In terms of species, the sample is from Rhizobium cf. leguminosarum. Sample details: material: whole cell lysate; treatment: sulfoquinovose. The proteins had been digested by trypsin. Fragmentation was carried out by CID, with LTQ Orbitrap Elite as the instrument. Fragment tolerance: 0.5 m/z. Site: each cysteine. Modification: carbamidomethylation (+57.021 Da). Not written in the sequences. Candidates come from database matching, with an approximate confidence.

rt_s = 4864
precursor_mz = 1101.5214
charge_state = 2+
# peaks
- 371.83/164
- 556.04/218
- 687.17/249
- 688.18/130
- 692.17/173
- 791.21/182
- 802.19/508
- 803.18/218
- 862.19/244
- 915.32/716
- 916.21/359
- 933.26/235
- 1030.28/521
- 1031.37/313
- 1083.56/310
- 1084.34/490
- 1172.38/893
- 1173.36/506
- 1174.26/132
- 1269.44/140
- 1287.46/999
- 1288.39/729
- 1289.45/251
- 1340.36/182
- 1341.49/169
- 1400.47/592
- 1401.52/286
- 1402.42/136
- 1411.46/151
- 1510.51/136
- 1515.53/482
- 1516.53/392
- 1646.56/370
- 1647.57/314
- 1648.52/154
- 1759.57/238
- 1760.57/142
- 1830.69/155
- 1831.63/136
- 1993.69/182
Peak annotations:
y5	692.17
y6 +V	791.21
y7 +A	862.19
y8 +A	933.26
y11 +APA	1172.38
y12 +D	1287.46
y13 +I	1400.47
y14 +D	1515.53
y15 +M	1646.56
y16 +L	1759.57
y17 +A	1830.69
y18 +Y	1993.69
b3 +AHY	371.83
b5 +AL	556.04
b6 +M	687.17
b7 +D	802.19
b8 +I	915.32
b9 +D	1030.28
b12 +APA	1269.44
b13 +A	1340.36
b14 +A	1411.46
b15 +V	1510.51
y10-NH3 or b10-NH3	1084.34
b6 iso1	688.18
b7 iso1	803.18
b8 iso1	916.21
b9 iso1	1031.37
y11 iso1	1173.36
y12 iso1	1288.39
b13 iso1	1341.49
y13 iso1	1401.52
y14 iso1	1516.53
y15 iso1	1647.57
y16 iso1	1760.57
y17 iso1	1831.63
Possible identities:
* AHYALMDIDAPAAAVQEMER (99%)
Mods: none
Formula: C94H148N26O31S2
Error: +1.7 ppm
Bond coverage: 12 of 19
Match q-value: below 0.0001
Order not fixed by the main ion series: A1-H2, A10-A12, Q16-R20